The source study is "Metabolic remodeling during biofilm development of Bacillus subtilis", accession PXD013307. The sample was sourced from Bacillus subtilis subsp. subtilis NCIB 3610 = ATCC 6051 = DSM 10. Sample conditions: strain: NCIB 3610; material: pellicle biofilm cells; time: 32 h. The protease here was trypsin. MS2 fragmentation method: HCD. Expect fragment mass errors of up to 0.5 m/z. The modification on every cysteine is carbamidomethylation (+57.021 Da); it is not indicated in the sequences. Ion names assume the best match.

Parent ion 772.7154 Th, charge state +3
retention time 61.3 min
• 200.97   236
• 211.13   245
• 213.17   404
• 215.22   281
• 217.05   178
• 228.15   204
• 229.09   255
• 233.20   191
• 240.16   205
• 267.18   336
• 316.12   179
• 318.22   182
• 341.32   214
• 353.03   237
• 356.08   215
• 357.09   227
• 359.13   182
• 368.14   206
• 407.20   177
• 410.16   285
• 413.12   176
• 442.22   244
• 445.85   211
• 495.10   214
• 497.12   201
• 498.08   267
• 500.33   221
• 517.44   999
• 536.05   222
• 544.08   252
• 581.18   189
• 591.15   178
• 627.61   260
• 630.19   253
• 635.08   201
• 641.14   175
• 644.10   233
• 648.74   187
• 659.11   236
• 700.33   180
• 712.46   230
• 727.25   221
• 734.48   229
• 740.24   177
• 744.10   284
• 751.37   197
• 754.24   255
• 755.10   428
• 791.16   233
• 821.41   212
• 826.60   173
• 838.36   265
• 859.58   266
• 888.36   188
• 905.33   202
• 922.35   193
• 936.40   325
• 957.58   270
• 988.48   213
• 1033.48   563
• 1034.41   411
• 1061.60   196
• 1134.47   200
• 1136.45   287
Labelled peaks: 407.20 = y3 +LFK, 734.48 = y6 +VVE, 936.40 = y8 +DS, 1033.48 = y9 +P, 517.44 = y9++, 591.15 = y10++ +F, 648.74 = y11++ +D, 905.33 = y16++, 215.22 = b2 +DV, 1136.45 = b10, 318.22 = b5++ or y5++, 635.08 = b5 or y5, 821.41 = y7 or b7, 1034.41 = y9 isotope
Proposed peptide: DVYEKGESLDFPDSVVELFK
Est. probability: 0.99
PTMs: none | Elemental formula: C106H158N22O36 | Calculated mass: 2315.1209 Da | Share of listed intensity explained: 28% | Bonds covered: 8 of 19 | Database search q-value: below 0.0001 | Protein match: Pyruvate carboxylase (pyc, Q9KWU4) | Protein's organism: Bacillus subtilis